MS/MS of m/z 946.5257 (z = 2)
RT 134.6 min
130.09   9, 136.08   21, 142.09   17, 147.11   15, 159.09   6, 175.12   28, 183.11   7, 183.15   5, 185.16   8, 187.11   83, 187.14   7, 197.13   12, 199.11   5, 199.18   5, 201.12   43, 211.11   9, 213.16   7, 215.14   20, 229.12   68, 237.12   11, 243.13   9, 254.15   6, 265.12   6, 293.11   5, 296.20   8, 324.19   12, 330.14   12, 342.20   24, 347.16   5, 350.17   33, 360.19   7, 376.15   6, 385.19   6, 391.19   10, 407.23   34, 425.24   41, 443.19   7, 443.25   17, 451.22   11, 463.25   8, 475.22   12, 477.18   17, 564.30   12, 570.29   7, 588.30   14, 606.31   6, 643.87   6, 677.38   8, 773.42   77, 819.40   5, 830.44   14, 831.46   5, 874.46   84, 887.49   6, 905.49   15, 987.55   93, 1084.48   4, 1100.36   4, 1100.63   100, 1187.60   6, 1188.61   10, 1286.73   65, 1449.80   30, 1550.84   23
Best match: EVITYK[Carboxymethyl]LITPSVVSER
Estimated probability: 75%
Precursor neutral mass: 1891.037 Da
Assignments: {"136.08": "imm Y", "175.12": "y1", "185.16": "VI-28 internal", "187.11": "SV internal", "187.14": "IT-28 internal", "197.13": "IT-18 internal", "199.11": "TP internal", "201.12": "a2", "211.11": "b2-18", "213.16": "VI internal", "215.14": "IT internal", "229.12": "b2", "237.12": "TY-28 internal", "265.12": "TY internal", "324.19": "b3-18", "342.20": "b3", "350.17": "YK[Carboxymethyl] internal", "391.19": "y3", "425.24": "b4-18", "443.25": "b4", "451.22": "TYK[Carboxymethyl] internal", "463.25": "YK[Carboxymethyl]L internal", "564.30": "ITYK[Carboxymethyl] internal", "588.30": "b5-18", "606.31": "b5", "643.87": "y11^2", "773.42": "y7", "874.46": "y8", "887.49": "b7-18", "905.49": "b7", "987.55": "y9", "1100.63": "y10", "1286.73": "y11", "1449.80": "y12", "1550.84": "y13"}

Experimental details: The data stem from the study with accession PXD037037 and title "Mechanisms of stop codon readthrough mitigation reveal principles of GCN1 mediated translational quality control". Species listed for the study: Caenorhabditis elegans and Homo sapiens. Cleavage enzyme: trypsin. The fragmentation method was HCD, and the measurements were made on Q Exactive HF.